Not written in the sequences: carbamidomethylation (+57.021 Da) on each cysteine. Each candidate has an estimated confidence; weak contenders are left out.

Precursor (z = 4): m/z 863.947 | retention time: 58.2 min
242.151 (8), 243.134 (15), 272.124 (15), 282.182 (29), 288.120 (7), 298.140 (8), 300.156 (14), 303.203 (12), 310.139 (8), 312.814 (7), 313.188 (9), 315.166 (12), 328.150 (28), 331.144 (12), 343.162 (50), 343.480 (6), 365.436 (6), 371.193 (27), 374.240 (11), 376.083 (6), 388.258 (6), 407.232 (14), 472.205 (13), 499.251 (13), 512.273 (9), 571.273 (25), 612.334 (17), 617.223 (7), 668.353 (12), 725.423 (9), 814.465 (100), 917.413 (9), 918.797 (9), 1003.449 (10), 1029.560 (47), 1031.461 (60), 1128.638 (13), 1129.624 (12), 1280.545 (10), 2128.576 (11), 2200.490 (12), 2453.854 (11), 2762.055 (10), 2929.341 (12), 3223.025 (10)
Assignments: {"y3": 303.203, "y4": 374.240, "y8": 814.465, "y10": 1029.560, "y11": 1128.638, "b10": 917.413, "b11": 1031.461, "int AVA": 242.151, "int AEA": 272.124, "int PLA": 282.182, "int VAE": 300.156, "int PET-H2O": 310.139, "int VVN": 313.188, "int VSQ": 315.166, "int PET": 328.150, "int CAV": 331.144, "int AVAE": 371.193, "int PETLA": 512.273}
Sequence: VGTHGSTYGGNPLACAVAEAVVNVVSQPETLAGVK (prob. 60%)
Measured neutral mass: 3451.759 Da

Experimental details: Organism: Vibrio anguillarum. Digestion protease: trypsin. Acquisition details: instrument Q Exactive, fragmentation HCD.